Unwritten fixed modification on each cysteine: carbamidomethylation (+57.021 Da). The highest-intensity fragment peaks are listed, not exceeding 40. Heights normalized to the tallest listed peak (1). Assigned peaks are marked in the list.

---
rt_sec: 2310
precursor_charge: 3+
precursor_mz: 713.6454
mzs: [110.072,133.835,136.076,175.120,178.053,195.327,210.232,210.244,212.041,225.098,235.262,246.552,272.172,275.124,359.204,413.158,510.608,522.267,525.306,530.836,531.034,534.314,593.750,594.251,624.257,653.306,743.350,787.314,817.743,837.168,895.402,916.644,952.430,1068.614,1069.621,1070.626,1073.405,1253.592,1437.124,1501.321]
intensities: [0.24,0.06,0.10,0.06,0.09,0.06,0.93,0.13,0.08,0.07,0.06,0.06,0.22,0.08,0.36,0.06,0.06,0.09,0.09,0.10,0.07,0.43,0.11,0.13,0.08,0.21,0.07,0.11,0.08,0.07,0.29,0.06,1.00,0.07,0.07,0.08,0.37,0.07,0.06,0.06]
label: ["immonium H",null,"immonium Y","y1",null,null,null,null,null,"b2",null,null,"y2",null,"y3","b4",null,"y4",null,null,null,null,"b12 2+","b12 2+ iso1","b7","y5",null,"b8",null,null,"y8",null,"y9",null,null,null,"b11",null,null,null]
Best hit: HSMGPGGYGDNLGGGQMYSPR isolated at M+1
P(correct): 90%
Not ruled out: n/a
Modified residues: none | Formula: C89H132N28O30S2 | Theoretical neutral mass: 2136.9106 Da | Explained intensity: 54% | Bond coverage: 12 of 20 | Precursor neutral mass: 2137.914 Da (M+1 peak) | Residues the ladder does not order: H1-S2, M3-G4, P5-G7, G9-N11, G14-Q16

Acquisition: The biological material was derived from Homo sapiens. Experimental condition: strain: U2OS; material: cells; method: Q Exactive HF; fraction: F4. The peptides come from proteins digested with trypsin. The method of fragmentation was HCD.